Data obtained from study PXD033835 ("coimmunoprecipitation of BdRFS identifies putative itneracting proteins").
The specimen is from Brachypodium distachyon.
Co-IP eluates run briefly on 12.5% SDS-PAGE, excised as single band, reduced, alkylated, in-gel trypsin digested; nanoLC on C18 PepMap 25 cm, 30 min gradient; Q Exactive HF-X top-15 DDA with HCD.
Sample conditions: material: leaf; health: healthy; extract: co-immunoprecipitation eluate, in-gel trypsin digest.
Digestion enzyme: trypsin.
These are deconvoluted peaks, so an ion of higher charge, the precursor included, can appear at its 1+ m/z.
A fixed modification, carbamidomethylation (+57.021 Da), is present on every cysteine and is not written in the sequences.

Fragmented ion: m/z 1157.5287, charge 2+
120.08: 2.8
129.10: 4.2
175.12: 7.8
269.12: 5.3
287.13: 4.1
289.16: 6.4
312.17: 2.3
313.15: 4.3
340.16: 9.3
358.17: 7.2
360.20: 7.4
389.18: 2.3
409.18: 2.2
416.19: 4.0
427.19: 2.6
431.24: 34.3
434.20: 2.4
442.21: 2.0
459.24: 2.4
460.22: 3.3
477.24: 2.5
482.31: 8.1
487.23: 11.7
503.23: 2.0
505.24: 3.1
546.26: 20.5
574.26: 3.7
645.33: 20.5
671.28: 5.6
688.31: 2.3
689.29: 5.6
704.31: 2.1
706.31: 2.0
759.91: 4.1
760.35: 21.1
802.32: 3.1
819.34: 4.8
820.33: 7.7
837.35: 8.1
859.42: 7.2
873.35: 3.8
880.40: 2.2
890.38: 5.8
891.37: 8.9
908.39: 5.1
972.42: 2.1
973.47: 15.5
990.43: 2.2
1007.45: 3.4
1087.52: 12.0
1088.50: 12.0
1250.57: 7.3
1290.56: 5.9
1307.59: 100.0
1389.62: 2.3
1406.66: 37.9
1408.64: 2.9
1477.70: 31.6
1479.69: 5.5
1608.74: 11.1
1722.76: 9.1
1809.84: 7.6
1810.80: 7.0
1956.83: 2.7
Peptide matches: {"AGGTAFSNMAVGYNNVDVDAANR": "99%"}
Modified residues: none
Intensity explained: 81%
Bonds covered: 18 of 22
Protein match: glycerate dehydrogenase (BRADI_3g00330v3, A0A0Q3J335)
Taxon: Brachypodium distachyon
Order not shown by the fragments: A1-T4, S7-N8
Peak assignments: 120.08 -> immonium F; 175.12 -> y1; 269.12 -> b4-H2O; 287.13 -> b4; 289.16 -> y2; 340.16 -> b5-H2O; 358.17 -> b5; 360.20 -> y3; 416.19 -> internal-NMAV; 431.24 -> y4; 434.20 -> internal-VGYN; 477.24 -> a6; 487.23 -> b6-H2O; 505.24 -> b6; 546.26 -> y5; 574.26 -> b7-H2O; 645.33 -> y6; 688.31 -> b8-H2O; 689.29 -> b8-NH3; 706.31 -> b8; 760.35 -> y7; 819.34 -> b9-H2O; 820.33 -> b9-NH3; 837.35 -> b9; 859.42 -> y8; 880.40 -> a10; 890.38 -> b10-H2O; 891.37 -> b10-NH3; 908.39 -> b10; 973.47 -> y9; 990.43 -> b11-NH3; 1007.45 -> b11; 1087.52 -> y10; 1250.57 -> y11; 1290.56 -> y12-NH3; 1307.59 -> y12; 1406.66 -> y13; 1477.70 -> y14; 1608.74 -> y15